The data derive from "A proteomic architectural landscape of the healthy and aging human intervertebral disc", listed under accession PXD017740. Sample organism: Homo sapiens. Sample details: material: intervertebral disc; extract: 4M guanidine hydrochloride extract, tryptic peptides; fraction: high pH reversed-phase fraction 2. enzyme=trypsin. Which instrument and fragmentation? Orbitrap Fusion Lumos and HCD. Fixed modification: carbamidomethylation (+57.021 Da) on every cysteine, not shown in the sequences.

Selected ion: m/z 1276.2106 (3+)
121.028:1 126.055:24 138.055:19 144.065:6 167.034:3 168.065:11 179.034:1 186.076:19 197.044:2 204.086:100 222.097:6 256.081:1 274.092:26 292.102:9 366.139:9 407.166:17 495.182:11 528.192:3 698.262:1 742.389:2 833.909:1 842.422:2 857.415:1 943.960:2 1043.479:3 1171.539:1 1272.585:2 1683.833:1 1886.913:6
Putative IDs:
1) LANLTQGEDQYYLR, glycosylated (about 2143 Da of glycan, composition uncertain): 0.90
Neutral mass: 3825.610 Da
Annotation: oxonium HexNAc fragment at 138.055, oxonium HexNAc fragment at 144.065, oxonium HexNAc-2H2O at 168.065, oxonium HexNAc-H2O at 186.076, oxonium HexNAc at 204.086, oxonium HexHexNAc at 366.139, oxonium Hex2HexNAc at 528.192, y_5 at 742.389, Y0++ at 842.422, y_6 at 857.415, Y1++ at 943.960, y_8 at 1043.479, y_9 at 1171.539, y_10 at 1272.585, Y0 at 1683.833, Y1 at 1886.913